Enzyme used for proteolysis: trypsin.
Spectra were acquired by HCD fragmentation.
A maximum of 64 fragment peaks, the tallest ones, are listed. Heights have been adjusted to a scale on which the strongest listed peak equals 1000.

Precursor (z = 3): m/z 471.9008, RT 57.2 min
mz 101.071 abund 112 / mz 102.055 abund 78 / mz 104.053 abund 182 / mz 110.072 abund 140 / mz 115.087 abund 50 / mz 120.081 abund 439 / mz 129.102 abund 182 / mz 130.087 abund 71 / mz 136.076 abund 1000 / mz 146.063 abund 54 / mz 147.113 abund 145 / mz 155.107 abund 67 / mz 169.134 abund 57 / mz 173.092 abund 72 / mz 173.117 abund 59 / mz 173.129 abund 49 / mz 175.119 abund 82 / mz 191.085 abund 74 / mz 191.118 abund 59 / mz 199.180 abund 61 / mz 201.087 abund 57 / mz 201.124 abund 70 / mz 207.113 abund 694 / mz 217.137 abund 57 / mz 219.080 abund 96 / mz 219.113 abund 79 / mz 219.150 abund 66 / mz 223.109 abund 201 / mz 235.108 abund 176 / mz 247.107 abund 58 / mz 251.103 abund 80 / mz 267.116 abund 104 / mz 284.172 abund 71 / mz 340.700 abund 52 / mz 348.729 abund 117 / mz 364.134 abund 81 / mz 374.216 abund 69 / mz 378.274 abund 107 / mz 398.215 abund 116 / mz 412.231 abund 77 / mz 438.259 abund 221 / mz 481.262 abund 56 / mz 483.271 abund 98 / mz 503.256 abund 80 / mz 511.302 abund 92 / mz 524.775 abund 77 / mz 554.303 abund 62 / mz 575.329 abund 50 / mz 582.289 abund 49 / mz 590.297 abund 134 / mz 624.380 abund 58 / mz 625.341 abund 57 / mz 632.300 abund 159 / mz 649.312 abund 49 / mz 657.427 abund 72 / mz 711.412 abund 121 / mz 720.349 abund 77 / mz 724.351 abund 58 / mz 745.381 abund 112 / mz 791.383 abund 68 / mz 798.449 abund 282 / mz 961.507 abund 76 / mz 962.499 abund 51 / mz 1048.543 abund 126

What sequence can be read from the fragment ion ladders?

The 3+ precursor ion, m/z 471.9008, has neutral mass 1412.681 Da.

y series (read from the C-terminus; start 19.018, water plus a proton):
y1 147.113: +128.095 = K
y2 284.172: +137.059 = H
y3 398.215: +114.043 = N
y4 511.302: +113.087 = L/I
y5 624.380: +113.078 = L/I
y6 711.412: +87.032 = S
y7 798.449: +87.037 = S
y8 961.507: +163.058 = Y
y9 1048.543: +87.036 = S
Difference between MH+ and the last y ion: 365.14 = a stretch that the mass alone does not identify

These steps get as far as <365.14>SYSSLLNHK, leaving the gaps open. Read L as L or I.

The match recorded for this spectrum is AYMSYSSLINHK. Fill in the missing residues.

- AYM: calculated 365.141, observed 365.14
Its calculated mass is 1412.676 Da, and the precursor gives 1412.681.

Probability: 0.99
Ions assigned:
- y1, 147.113
- y2, 284.172
- y3, 398.215
- y4, 511.302
- y5, 624.380
- y6, 711.412
- y7, 798.449
- y8, 961.507
- y8^2, 481.262
- y9, 1048.543
- y9^2, 524.775
- y10^2, 590.297
- b2, 235.108
- y1-H2O, 129.102
- y1-NH3, 130.087
- a2, 207.113
- internal SL-CO, 173.129
- internal MS-CO, 191.085
- internal SL, 201.124
- internal MS, 219.080
- internal SY-CO, 223.109
- internal SY, 251.103
- immonium M, 104.053
- immonium H, 110.072
- immonium Y, 136.076